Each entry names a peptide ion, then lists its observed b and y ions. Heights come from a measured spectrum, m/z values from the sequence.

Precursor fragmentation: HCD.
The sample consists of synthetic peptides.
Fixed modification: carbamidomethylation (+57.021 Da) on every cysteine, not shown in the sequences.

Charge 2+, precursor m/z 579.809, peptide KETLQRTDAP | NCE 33
116.07 521 y1
187.11 202 y2
258.14 170 b2
359.19 43 b3
472.28 32 b4
486.76 680 b8^2
522.28 510 b9^2
559.28 128 y5
687.34 266 y6
800.43 244 y7
901.47 999 y8
972.51 255 b8
1030.52 680 y9
1043.55 202 b9

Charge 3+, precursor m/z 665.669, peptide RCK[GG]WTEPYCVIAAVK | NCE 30
147.11 250 y1
246.18 100 y2
317.14 50 b2
317.22 100 y3
373.18 100 b4^2
380.72 30 y7^2
388.26 210 y4
423.71 150 b5^2
462.25 30 y8^2
488.23 170 b6^2
501.34 240 y5
510.78 999 y9^2
536.75 80 b7^2
559.28 140 b3
600.41 250 y6
618.28 50 b8^2
698.30 80 b9^2
745.36 230 b4
747.83 70 b10^2
760.44 579 y7
804.38 30 b11^2
846.40 230 b5
923.50 320 y8
975.45 849 b6
1020.55 989 y9
1149.60 80 y10
1235.56 20 b8
1250.64 40 y11

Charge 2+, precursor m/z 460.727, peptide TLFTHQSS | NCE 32
106.05 100 y1
193.08 40 y2
215.14 559 b2
321.14 140 y3
353.66 30 y6^2
458.20 709 y4
559.25 360 y5
706.32 999 y6
819.40 80 y7